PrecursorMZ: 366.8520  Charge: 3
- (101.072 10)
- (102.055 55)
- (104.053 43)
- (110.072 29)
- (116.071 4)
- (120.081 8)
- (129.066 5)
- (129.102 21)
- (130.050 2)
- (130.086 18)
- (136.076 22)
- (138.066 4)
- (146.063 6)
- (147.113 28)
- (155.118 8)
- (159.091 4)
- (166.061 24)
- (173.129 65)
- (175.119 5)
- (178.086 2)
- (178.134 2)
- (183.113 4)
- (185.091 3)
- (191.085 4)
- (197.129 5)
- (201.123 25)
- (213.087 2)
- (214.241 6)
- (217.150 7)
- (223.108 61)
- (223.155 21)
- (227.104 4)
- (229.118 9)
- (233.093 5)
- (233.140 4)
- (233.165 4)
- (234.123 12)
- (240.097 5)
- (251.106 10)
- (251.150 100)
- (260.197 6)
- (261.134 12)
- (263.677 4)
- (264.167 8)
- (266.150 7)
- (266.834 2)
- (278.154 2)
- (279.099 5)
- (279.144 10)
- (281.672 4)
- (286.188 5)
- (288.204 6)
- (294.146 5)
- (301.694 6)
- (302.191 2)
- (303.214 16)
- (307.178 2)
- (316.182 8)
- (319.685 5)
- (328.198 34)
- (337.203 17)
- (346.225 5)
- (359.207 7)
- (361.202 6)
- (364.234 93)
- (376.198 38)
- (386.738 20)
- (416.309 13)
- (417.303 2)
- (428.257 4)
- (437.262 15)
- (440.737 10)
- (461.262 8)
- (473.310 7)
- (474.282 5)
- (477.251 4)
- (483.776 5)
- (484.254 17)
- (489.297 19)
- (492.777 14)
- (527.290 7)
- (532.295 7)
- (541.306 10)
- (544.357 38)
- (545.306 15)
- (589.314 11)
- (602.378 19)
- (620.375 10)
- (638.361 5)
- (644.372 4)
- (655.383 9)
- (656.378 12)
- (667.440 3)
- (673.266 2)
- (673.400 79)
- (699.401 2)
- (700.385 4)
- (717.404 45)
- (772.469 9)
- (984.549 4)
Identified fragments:
- immonium M, 104.053
- y1-H2O, 129.102
- y1-NH3, 130.086
- immonium Y, 136.076
- y1, 147.113
- immonium W, 159.091
- a2, 191.085
- y2-NH3, 286.188
- y4++, 301.694
- y2, 303.214
- y5++, 359.207
- y6++, 440.737
- y7++, 484.254
- y3, 489.297
- y4, 602.378
- y5-NH3, 700.385
- y5, 717.404
Rank 1: MSYDLWRK, almost certain
Chemical formula: C50H75N13O13S
Theoretical neutral mass: 1097.5328 Da
Explained intensity: 20%
Backbone bonds with an ion: 7 of 7
Protein match: Vacuolar protein sorting-associated protein 33B (Vps33b, P59016)
Position in protein: 202-209
Observed mass: 1097.534 Da
Stretches of unproven order: none
Probably co-isolated: IHLPETVEQLRK, charge 4, m/z 366.47; its peaks: b2 251.150, b3 364.234, y4 544.357, y5 673.400, y6 772.469

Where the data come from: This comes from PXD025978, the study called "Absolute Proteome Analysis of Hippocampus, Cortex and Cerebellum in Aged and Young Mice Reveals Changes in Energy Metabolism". Species of origin: Mus musculus. Conditions of this sample: strain: C57BL/10J; extract: SDS lysate, MED FASP LysC and trypsin digest. Digested with trypsin. Instrument: Q Exactive HF, HCD.